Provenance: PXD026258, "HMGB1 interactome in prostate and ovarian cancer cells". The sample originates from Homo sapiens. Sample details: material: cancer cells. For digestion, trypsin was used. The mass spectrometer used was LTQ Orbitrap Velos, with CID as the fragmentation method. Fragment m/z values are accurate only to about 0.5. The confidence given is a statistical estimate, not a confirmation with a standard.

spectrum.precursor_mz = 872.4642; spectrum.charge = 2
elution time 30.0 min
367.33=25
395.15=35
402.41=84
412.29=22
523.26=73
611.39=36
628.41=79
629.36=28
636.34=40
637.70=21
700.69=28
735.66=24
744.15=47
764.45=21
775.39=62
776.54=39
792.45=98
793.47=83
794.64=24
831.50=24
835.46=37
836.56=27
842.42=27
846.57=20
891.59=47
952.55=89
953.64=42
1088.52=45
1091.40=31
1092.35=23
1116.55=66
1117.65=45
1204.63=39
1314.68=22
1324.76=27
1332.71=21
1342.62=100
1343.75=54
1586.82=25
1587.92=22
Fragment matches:
| m/z | ion |
|---|---|
| 402.41 | y(4) |
| 628.41 | y(6) |
| 952.55 | y(9) |
| 744.15 | y(13)++ |
| 395.15 | b(3) |
| 523.26 | b(4) |
| 636.34 | b(5) |
| 792.45 | b(6) |
| 891.59 | b(7) |
| 1116.55 | b(9) |
| 1342.62 | b(11) |
| 700.69 | b(12)++ |
| 1332.71 | y(12)-NH3 |
| 775.39 | b(6)-NH3 |
| 1324.76 | b(11)-H2O |
| 367.33 | a(3) |
| 764.45 | a(6) |
| 1314.68 | a(11) |
| 611.39 | y(11)++ or y(6)-NH3 |
| 629.36 | y(6) isotope |
| 776.54 | b(6)-NH3 isotope |
| 953.64 | y(9) isotope |
| 1117.65 | b(9) isotope |
| 1343.75 | b(11) isotope |
Candidate: [Acetyl]-SQHQLRVPQPEGLGR (very high)
Error: -2.2 ppm
Bond coverage: 9 of 14
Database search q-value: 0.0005
From protein: Isoform 4 of Plectin (PLEC, Q15149-4)
Location: 2-16
Residues whose order the peaks leave open: S1-Q2, P8-Q9, P10-E11, L13-R15